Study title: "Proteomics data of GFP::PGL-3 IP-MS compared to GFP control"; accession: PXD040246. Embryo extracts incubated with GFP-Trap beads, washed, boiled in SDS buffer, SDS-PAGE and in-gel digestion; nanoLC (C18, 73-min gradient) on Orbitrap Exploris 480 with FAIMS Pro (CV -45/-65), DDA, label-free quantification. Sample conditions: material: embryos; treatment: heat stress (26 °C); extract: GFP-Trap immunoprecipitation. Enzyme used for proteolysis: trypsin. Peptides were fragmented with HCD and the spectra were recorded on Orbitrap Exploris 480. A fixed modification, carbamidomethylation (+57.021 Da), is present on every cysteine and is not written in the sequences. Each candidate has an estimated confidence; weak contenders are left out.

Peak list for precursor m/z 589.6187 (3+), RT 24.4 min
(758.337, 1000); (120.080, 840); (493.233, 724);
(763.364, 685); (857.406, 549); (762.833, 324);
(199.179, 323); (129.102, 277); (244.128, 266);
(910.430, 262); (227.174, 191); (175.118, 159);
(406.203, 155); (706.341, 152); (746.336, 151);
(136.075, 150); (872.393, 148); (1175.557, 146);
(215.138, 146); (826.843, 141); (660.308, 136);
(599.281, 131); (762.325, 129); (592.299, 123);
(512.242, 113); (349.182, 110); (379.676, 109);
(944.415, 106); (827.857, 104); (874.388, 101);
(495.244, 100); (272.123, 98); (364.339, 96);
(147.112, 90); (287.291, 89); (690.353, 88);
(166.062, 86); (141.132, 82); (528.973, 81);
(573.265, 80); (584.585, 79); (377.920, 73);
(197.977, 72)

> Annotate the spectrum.
y1 +R: 175.118
y4 +SGS: 406.203
y5 +S: 493.233
y6 +V: 592.299
y7 +N: 706.341
y8 +G: 763.364
y9 +F: 910.430
b7: 758.337
b7^2: 379.676
b8 +V: 857.406
y8-NH3: 746.336
immonium F: 120.080

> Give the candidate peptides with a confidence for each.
{"RNPTSSDVFGNVSSGSR": "99%"}

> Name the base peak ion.
m/z 758.337: b7, the first 7 residues (RNPTSSD), charge 1+.

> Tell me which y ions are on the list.
y1, y4, y5, y6, y7, y8 and y9.